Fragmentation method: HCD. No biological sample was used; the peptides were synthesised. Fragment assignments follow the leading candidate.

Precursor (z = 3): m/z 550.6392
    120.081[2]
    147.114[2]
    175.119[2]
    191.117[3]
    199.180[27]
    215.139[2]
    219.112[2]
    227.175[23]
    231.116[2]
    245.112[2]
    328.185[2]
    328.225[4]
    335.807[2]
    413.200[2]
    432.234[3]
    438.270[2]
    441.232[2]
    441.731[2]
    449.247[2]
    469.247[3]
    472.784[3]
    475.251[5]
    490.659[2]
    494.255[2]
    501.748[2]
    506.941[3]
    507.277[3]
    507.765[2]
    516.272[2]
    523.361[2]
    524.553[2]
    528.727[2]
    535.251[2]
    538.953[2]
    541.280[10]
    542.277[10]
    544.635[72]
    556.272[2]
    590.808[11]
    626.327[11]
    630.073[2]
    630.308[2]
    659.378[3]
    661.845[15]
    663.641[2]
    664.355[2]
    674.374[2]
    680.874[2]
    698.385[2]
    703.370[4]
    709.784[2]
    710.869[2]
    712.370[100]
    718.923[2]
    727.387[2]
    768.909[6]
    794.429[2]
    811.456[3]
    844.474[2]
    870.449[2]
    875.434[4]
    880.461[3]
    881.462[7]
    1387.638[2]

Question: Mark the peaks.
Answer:
- 147.11: y1
- 870.45: y7
- 542.28: y9++
- 590.81: y10++
- 626.33: y11++
- 661.85: y12++
- 712.37: y13++
- 475.25: y13+++
- 768.91: y14++
- 227.18: b2
- 328.23: b3
- 703.37: y13-H2O++
- 199.18: a2
- 544.64: p-H2O+++
- 215.14: int(LT)
- 120.08: Imm-F

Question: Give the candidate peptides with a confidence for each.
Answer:
* LLTAAPNVFHNPVEK: 99%